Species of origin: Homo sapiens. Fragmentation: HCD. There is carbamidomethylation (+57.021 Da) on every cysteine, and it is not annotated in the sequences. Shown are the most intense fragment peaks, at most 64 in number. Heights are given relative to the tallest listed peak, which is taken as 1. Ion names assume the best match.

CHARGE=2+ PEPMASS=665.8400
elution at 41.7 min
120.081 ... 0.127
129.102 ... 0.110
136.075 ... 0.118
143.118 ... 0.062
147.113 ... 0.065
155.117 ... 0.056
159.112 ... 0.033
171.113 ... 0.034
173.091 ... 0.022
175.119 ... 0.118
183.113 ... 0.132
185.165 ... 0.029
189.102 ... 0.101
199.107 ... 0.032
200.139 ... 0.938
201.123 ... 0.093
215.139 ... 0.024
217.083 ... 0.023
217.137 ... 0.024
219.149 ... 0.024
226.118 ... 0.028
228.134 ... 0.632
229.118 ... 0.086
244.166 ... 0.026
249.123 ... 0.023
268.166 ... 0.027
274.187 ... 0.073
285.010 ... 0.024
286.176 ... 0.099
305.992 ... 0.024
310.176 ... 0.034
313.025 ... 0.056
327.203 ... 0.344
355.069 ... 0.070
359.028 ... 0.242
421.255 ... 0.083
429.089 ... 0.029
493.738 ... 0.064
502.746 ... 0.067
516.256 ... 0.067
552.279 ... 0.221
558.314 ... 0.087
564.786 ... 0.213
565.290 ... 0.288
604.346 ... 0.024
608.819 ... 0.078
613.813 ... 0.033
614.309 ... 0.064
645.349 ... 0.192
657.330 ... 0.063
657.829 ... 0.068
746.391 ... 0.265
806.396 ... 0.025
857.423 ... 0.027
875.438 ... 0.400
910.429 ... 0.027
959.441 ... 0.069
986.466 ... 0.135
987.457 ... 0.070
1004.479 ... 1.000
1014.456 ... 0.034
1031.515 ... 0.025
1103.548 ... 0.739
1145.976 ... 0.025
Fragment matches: y1 = 175.119; y2 = 274.187; y3 = 421.255; y4 = 558.314; y5 = 645.349; y6 = 746.391; y7 = 875.438; y8 = 1004.479; y8 2+ = 502.746; y9 = 1103.548; y9 2+ = 552.279; y10 2+ = 608.819; b2 = 228.134; b3 = 327.203; b8 = 910.429; y7-H2O = 857.423; y8-H2O = 986.466; y8-NH3 = 987.457; y8-H2O 2+ = 493.738; b3-NH3 = 310.176; a2 = 200.139; precursor-NH3 2+ = 657.330; VE-CO internal = 201.123; VE internal = 229.118; imm. F = 120.081; precursor-NH3 2+ isotope = 657.829
Top candidate: NLVEETSHFVR
ID confidence: almost certain
Runners-up: none close
Mods: none; Formula: C58H91N17O19; Calculated monoisotopic mass: 1329.6677 Da; Precursor mass error: -1.7 ppm; Protein's organism: Homo sapiens; Neutral mass: 1329.665 Da; Order taken from the database: none